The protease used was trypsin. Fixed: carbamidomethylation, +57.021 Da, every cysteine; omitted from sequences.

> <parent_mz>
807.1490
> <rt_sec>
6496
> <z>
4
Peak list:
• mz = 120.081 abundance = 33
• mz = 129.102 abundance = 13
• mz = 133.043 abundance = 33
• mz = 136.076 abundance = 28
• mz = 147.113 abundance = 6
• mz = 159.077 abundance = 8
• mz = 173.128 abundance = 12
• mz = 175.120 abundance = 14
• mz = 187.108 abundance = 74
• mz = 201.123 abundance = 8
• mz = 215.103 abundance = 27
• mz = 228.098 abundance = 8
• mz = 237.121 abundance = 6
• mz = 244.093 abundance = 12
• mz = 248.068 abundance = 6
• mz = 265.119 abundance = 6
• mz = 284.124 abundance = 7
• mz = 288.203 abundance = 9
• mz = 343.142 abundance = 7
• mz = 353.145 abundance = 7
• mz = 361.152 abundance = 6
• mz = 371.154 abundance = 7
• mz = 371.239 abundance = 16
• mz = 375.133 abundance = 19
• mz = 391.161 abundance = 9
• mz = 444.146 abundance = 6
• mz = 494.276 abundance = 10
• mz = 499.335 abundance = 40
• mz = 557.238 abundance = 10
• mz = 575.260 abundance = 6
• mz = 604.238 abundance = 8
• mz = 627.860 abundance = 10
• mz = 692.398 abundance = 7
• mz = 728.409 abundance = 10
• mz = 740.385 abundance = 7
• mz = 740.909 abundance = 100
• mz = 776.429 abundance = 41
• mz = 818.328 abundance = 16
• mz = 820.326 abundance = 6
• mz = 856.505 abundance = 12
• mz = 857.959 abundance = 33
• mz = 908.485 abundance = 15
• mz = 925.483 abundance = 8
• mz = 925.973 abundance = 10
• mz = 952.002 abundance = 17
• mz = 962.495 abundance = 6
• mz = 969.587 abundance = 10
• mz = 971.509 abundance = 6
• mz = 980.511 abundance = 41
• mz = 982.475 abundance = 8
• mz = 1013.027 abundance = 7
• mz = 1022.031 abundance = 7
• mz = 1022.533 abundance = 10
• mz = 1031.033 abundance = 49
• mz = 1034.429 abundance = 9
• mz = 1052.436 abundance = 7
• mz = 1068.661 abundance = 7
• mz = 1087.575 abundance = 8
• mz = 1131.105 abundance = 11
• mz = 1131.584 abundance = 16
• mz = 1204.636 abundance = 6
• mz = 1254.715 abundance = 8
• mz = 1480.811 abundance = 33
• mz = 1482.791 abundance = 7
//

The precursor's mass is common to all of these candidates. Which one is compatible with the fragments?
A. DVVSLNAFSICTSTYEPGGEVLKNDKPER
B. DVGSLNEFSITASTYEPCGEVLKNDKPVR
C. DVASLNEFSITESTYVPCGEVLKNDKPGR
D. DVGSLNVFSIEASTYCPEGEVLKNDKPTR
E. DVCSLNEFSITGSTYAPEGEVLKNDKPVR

DVCSLNEFSITGSTYAPEGEVLKNDKPVR, labeled E. Matched b and y ions per candidate: 2 for A, 10 for B, 2 for C, 3 for D and 25 for E.

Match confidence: confident
Ion assignments: imm F at 120.08, imm C(cam) at 133.04, imm Y at 136.08, int. TG at 159.08, int. SL-CO at 173.13, y1 at 175.12, a2 at 187.11, int. SL at 201.12, b2 at 215.10, int. TY-CO at 237.12, int. NE at 244.09, int. CS at 248.07, int. TY at 265.12, int. PEG at 284.12, int. CSL-H2O at 343.14, int. CSL at 361.15, y3 at 371.24, b3 at 375.13, int. NEF at 391.16, y13+++ at 494.28, y4 at 499.34, b5-H2O at 557.24, y11++ at 627.86, y6 at 728.41, y13++ at 740.91, y14++ at 776.43, b7 at 818.33, y7 at 856.51, y15++ at 857.96, y16++ at 908.49, y17++ at 952.00, y8 at 969.59, y18-H2O++ at 971.51, y18++ at 980.51, y19-H2O++ at 1022.03, y19-NH3++ at 1022.53, y19++ at 1031.03, b9-H2O at 1034.43, b9 at 1052.44, y9 at 1068.66, y20++ at 1087.58, y21++ at 1131.11, y22++ at 1204.64, y11 at 1254.72, y13 at 1480.81